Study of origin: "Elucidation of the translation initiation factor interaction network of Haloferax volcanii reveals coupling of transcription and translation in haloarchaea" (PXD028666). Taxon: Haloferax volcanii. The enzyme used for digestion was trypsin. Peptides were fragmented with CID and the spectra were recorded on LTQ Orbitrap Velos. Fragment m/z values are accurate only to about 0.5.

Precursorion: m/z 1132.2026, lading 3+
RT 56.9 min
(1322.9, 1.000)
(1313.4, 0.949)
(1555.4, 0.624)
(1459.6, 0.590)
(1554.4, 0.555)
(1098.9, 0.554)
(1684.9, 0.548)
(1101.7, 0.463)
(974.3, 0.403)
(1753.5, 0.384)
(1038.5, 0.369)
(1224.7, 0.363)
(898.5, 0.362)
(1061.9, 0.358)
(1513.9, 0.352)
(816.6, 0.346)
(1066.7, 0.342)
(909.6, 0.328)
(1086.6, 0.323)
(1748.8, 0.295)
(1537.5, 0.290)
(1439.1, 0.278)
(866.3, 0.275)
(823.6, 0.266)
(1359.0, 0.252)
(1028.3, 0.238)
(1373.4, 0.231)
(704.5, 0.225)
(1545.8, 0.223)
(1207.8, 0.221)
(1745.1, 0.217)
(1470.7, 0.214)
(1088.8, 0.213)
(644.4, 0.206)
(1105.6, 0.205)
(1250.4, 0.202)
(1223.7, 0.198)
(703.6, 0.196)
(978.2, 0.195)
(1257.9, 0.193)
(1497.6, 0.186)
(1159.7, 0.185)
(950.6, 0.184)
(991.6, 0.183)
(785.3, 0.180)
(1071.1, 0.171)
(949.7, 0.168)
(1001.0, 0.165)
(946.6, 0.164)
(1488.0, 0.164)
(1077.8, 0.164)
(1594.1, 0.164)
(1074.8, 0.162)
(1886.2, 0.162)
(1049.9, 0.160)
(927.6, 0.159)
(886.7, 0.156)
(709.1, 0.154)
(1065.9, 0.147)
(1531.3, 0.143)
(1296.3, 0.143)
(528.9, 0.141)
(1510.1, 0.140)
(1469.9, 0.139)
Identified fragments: y6 or b12-H2O 2+ (703.6); y7-NH3 (785.3); y15 2+ (823.6); b25 3+ (898.5); y17 2+ (909.6); y29 3+ (1065.9); y21-H2O 2+ (1077.8); y21 2+ (1086.6); y30 3+ (1098.9); b10 (1223.7); y25 2+ (1322.9); b27 2+ (1439.1); y27 2+ (1459.6); b29 2+ (1554.4)
Shortlist:
- TVEM(+15.99)HHEEVDQ(+0.98)AGPGDNVGFNVRGVGKDDIR (confidence 15%)
- TVEM(+15.99)HHEEVDQAGPGDNVGFN(+0.98)VRGVGKDDIR (confidence 10%)
- TVEM(+15.99)HHEEVDQAGPGDN(+0.98)VGFNVRGVGKDDIR (confidence 5%)
- TVEM(+15.99)HHEEVDQAGPGDNVGFNVRGVGKDDIR selected as M+1 (confidence 5%)
Observed mass: 3393.586 Da